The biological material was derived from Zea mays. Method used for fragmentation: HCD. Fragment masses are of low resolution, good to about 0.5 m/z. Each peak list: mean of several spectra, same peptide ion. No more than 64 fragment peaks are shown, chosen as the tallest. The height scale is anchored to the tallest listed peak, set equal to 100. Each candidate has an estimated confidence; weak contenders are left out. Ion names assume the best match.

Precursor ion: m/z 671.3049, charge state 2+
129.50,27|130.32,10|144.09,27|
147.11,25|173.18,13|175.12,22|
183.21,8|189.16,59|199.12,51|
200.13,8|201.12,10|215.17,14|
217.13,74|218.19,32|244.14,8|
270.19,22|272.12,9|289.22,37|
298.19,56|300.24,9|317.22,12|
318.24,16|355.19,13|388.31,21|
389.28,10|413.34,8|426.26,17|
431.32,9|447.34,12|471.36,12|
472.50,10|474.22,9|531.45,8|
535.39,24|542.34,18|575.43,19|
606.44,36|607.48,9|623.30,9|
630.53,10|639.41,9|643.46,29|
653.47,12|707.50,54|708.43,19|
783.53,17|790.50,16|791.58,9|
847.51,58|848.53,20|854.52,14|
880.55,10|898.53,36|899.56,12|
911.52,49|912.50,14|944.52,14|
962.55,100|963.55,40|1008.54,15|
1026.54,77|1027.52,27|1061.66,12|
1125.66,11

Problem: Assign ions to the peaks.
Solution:
147.11 y1
289.22 y3
388.31 y4
535.39 y5
606.44 y6
707.50 y7
854.52 y8
911.52 y9
1026.54 y10
1125.66 y11
217.13 b2
431.32 b4
1008.54 y10-18
199.12 b2-18
298.19 b3-18
189.16 a2
607.48 y6 isotope
708.43 y7 isotope
912.50 y9 isotope
1027.52 y10 isotope

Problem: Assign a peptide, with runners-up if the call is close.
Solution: DTVDGM[+15.9949]TAM[+15.9949]VAAK - 0.99

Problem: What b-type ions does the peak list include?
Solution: b2 and b4.